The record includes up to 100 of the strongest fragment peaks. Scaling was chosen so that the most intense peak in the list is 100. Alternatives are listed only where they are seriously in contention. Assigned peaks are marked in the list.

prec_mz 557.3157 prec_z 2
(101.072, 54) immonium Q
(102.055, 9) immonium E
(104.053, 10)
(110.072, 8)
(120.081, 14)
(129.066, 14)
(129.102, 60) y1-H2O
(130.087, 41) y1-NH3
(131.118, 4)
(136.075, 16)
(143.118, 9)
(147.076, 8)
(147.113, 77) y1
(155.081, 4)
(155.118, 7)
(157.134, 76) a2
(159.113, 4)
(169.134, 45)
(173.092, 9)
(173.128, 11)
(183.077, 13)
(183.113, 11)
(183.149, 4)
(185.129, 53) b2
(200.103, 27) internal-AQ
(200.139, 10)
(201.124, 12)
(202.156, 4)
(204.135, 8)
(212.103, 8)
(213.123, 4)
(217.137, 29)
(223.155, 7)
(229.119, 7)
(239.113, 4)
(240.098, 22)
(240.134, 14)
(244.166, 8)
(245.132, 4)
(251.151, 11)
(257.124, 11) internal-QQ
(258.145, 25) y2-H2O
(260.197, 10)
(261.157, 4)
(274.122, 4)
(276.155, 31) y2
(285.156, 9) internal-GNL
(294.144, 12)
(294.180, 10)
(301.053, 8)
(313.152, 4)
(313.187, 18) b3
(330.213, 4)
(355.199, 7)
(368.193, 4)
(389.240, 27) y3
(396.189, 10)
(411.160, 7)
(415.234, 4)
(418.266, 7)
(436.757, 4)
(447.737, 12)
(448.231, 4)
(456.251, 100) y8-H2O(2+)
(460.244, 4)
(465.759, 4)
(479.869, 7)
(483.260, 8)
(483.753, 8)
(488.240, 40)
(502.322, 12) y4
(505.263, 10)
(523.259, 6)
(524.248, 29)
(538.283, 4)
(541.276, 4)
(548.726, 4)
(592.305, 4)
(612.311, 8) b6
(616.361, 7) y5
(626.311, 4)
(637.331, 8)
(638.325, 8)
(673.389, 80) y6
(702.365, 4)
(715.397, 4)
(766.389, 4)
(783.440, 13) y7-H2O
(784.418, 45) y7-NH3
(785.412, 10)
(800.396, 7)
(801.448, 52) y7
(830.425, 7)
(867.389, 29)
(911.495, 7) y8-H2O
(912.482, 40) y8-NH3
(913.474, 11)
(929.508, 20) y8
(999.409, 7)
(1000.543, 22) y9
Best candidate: LAQQGNLLEK
Match probability: 99%
Modified residues: none | Theoretical neutral mass: 1112.6190 Da | Error: -1.9 ppm | Protein: AP-4 complex subunit epsilon-1 (AP4E1, Q9UPM8) | Protein positions: 104-113 | Organism: Homo sapiens

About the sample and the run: Material from Homo sapiens was analysed. Sample conditions: material: colorectal tissue, microdissected cells (FFPE); clinical group: normal mucosa. Protease used: trypsin. MS/MS fragmentation: HCD.